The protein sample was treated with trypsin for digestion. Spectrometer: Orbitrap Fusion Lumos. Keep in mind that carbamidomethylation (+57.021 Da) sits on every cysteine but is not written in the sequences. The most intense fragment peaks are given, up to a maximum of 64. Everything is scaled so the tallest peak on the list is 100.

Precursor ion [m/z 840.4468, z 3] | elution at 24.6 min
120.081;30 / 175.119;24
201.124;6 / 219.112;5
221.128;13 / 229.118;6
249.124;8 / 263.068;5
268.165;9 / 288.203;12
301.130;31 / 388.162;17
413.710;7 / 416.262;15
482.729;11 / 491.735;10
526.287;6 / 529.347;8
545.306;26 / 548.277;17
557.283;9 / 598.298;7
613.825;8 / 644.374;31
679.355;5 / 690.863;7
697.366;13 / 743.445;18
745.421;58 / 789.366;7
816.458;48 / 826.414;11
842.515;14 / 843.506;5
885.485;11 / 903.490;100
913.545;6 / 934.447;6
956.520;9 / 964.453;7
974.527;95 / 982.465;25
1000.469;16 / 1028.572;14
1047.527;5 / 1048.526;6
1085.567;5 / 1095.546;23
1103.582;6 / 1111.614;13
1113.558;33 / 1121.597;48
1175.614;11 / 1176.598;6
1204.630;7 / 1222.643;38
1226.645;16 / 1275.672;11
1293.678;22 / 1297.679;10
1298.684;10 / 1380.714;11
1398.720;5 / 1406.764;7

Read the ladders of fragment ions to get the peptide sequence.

The precursor ion at m/z 840.4468 carries charge 3+, so its neutral mass is 2518.319 Da.

Series: y; read from: C-terminus; start: water plus a proton (19.018):
y1 175.119: +156.101 = R
y2 288.203: +113.084 = L/I
y3 416.262: +128.059 = Q
y4 545.306: +129.044 = E
y5 644.374: +99.068 = V
y6 745.421: +101.047 = T
y7 816.458: +71.037 = A
y8 903.490: +87.032 = S
y9 974.527: +71.037 = A
y10 1121.597: +147.070 = F
y11 1222.643: +101.046 = T
y12 1293.678: +71.035 = A
y13 1406.764: +113.086 = L/I
Taking the last y ion from MH+ leaves 1112.56 = a gap of unknown composition

For the b series, read from the N-terminus and start from a proton (1.007):
b2 301.130: +300.123 = maybe H + Y, or N + W; order not shown
b3 388.162: +87.032 = S
b5 598.298: +210.136 = maybe L/I + P; order not shown
b6 697.366: +99.068 = V
b7 826.414: +129.048 = E
b9 1000.469: +174.055 = tentatively S + S
b10 1113.558: +113.089 = L/I
b11 1226.645: +113.087 = L/I
b12 1297.679: +71.034 = A
b13 1398.720: +101.041 = T

So far the sequence reads [gap 300.123]S[gap 210.136]VE[gap 174.055]LLATFASATVEQLR, with masses in place of the unread parts. Leu and Ile weigh the same, so both are written L.

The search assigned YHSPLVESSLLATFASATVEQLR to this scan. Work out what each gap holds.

300.123: YH, 300.122 by calculation
210.136: PL, 210.137 by calculation
174.055: SS, 174.064 by calculation
Total: 2518.307 Da calculated, 2518.319 Da from the precursor.

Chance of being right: 0.99
Peaks accounted for: 120.081 F immonium; 175.119 y1; 201.124 int(SL); 219.112 int(FA); 221.128 int(TF-CO); 229.118 int(VE); 249.124 int(TF); 288.203 y2; 301.130 b2; 388.162 b3; 413.710 b7++; 416.262 y3; 491.735 b9-H2O++; 526.287 int(PLVES); 545.306 y4; 548.277 b10-H2O++; 557.283 b10++; 598.298 b5; 613.825 b11++; 644.374 y5; 679.355 b6-H2O; 690.863 b13-H2O++; 697.366 b6; 745.421 y6; 816.458 y7; 826.414 b7; 885.485 y8-H2O; 903.490 y8; 956.520 y9-H2O; 974.527 y9; 982.465 b9-H2O; 1000.469 b9; 1085.567 a10; 1095.546 b10-H2O; 1103.582 y10-H2O; 1113.558 b10; 1121.597 y10; 1204.630 y11-H2O; 1222.643 y11; 1226.645 b11; 1275.672 y12-H2O; 1293.678 y12; 1297.679 b12; 1298.684 b12 13C; 1380.714 b13-H2O; 1398.720 b13; 1406.764 y13